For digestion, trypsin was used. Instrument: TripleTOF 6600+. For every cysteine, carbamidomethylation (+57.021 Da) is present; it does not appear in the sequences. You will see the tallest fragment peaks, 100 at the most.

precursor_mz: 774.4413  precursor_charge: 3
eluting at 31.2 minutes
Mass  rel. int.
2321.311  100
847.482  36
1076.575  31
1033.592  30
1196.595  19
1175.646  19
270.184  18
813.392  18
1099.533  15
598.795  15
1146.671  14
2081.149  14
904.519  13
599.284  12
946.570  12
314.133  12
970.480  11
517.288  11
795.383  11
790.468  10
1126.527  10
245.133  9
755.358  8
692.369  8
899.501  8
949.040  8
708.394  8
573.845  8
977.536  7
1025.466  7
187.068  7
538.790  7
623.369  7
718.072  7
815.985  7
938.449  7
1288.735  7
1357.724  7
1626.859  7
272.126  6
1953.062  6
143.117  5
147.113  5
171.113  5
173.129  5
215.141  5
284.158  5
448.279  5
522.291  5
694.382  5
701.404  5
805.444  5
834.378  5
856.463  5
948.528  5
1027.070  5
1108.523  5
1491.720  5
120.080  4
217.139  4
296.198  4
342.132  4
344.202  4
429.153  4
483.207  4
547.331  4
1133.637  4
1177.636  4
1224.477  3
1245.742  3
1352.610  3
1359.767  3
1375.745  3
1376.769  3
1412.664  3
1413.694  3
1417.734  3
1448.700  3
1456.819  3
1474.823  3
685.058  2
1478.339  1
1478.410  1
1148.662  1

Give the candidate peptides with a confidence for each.
GLVVGHEIVGDVISVGDKVTSIK
Confidence: 0.99

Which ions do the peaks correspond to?
a2+ 143.117
y1+ 147.113
b2+ 171.113
b3+ 270.184
internal VGD 272.126
y4+ 448.279
y10++ 517.288
b11++ 538.790
y11++ 573.845
y12++ 623.369
b7+ 692.369
y7+ 790.468
b8+ 805.444
y8+ 847.482
b9+ 904.519
y9+ 946.570
y18++ 948.528
y10+ 1033.592
b11+ 1076.575
y11+ 1146.671
b12+ 1175.646
y12+ 1245.742
b13+ 1288.735
b14-H2O+ 1357.724
b14+ 1375.745
b15-H2O+ 1456.819
b15+ 1474.823
y19+ 1953.062
p+ 2321.311

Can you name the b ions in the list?
b2, b3, b7, b8, b9, b11, b12, b13, b14 and b15.

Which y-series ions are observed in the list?
y1, y4, y7, y8, y9, y10, y11, y12, y18 and y19.

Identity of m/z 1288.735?
The ion b13+ accounts for m/z 1288.735: the first 13 residues (GLVVGHEIVGDVI), charge 1+.

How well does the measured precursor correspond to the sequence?
The error is +0.8 ppm, given a calculated m/z of 774.4407.